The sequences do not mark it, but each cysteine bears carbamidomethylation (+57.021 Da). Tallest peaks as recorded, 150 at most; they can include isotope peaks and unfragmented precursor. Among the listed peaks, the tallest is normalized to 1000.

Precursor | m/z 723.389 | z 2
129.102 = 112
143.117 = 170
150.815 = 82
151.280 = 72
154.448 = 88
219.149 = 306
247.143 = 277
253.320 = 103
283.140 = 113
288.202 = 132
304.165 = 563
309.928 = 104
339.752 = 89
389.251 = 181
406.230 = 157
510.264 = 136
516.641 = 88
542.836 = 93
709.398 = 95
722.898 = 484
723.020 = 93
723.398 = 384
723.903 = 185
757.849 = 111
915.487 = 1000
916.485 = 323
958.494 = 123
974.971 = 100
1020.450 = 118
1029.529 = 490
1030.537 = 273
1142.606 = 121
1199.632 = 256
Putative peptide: VFGINPNANISATK
Estimated probability: 0.90
Formula: C64H104N18O20
Calculated monoisotopic mass: 1444.7674 Da
Share of listed intensity explained: 59%
Cleavages seen: 5 of 13
Stretches of unproven order: V1-F2, P6-I10, S11-K14
What each peak is: 129.102 is y1-18, 219.149 is a2, 247.143 is b2, 283.140 is internal-PNA, 304.165 is b3, 406.230 is y4, 510.264 is internal-PNANI, 915.487 is y9, 916.485 is y9+i, 1029.529 is y10, 1030.537 is y10+i, 1142.606 is y11, 1199.632 is y12

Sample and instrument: Sample species: Flavobacterium johnsoniae UW101. The sample: strain: UW101; extract: SDS-PAGE gel bands, trypsin digest. Digested with trypsin. Spectrometer: Orbitrap Fusion Lumos.